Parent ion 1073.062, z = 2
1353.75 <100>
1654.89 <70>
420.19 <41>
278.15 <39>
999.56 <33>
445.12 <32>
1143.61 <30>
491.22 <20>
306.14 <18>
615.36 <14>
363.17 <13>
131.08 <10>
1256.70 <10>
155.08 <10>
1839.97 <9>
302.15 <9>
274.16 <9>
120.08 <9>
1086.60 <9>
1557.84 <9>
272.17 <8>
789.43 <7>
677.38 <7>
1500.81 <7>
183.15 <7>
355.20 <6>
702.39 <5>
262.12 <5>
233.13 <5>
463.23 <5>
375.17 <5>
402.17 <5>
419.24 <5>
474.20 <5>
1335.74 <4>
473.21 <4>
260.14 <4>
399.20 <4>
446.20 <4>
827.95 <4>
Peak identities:
m/z 272.17: y2 +PR
m/z 419.24: y3 +F
m/z 615.36: y5 +PV
m/z 702.39: y6 +S
m/z 789.43: y7 +S
m/z 999.56: y9 +PL
m/z 1086.60: y10 +S
m/z 1143.61: y11 +G
m/z 1256.70: y12 +L
m/z 1353.75: y13 +P
m/z 677.38: y13^2+
m/z 1500.81: y14 +F
m/z 1557.84: y15 +G
m/z 1654.89: y16 +P
m/z 827.95: y16^2+
m/z 1839.97: y19 +GGA
m/z 306.14: b2 +[+57.0215]-TF
m/z 363.17: b3 +G
m/z 420.19: b4 +G
m/z 491.22: b5 +A
m/z 1335.74: y13-H2O
m/z 402.17: b4-H2O
m/z 473.21: b5-H2O
m/z 131.08: a1
m/z 278.15: a2
m/z 463.23: a5
m/z 155.08: int PG
m/z 262.12: int FGG
m/z 302.15: int PGF
m/z 355.20: int PLGS
m/z 399.20: int PGFP
m/z 120.08: imm F
Match: [+57.0215]-TFGGAPGFPLGSPLSSPVFPR
Confidence: about even
Alternative assignments: none found
Neutral mass: 2144.109 Da

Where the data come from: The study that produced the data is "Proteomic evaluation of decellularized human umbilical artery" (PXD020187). Sample species: Homo sapiens. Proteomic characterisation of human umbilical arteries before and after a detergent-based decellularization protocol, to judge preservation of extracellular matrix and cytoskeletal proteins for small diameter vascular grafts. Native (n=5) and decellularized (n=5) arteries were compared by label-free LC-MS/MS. Experimental condition: material: umbilical artery; treatment: native (not decellularized). The peptides result from digestion with trypsin. The mass spectrometer used was LTQ, with HCD as the fragmentation method.